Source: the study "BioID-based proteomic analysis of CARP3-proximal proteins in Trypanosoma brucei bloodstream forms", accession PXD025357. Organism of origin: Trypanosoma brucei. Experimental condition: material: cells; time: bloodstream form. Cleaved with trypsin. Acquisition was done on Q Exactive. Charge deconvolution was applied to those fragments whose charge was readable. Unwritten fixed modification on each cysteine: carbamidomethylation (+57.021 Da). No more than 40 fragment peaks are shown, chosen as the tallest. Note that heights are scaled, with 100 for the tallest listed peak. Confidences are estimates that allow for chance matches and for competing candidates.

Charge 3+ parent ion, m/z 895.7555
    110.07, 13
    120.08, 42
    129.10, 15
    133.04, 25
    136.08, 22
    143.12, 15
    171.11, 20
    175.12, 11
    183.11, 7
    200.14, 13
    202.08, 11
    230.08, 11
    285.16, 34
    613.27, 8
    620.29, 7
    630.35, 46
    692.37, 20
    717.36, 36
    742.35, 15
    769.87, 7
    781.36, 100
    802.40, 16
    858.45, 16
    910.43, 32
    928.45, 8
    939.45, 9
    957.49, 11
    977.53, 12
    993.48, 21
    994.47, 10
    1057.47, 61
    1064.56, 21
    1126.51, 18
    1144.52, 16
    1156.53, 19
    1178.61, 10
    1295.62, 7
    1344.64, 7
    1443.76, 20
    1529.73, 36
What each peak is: imm(H) 110.07, imm(F) 120.08, y1-H2O 129.10, imm(Y) 136.08, int(AV-CO) 143.12, int(AV) 171.11, int(SN) 202.08, int(NAV) 285.16, y5 613.27, b11-H2O^2 620.29, y7-CH4SO 717.36, b6 742.35, y7 781.36, b8-H2O 910.43, b8 928.45, y9 1057.47, b10-H2O 1126.51, b10 1144.52, y10 1156.53, b12 1344.64, b14 1529.73
Best hit: AYHEQLSVSEISNAVFEPASM(ox)MTK (45%) / AYHEQLSVSEISNAVFEPASMM(ox)TK (45%)
The fragments leave the site open.
Precursor neutral mass: 2684.245 Da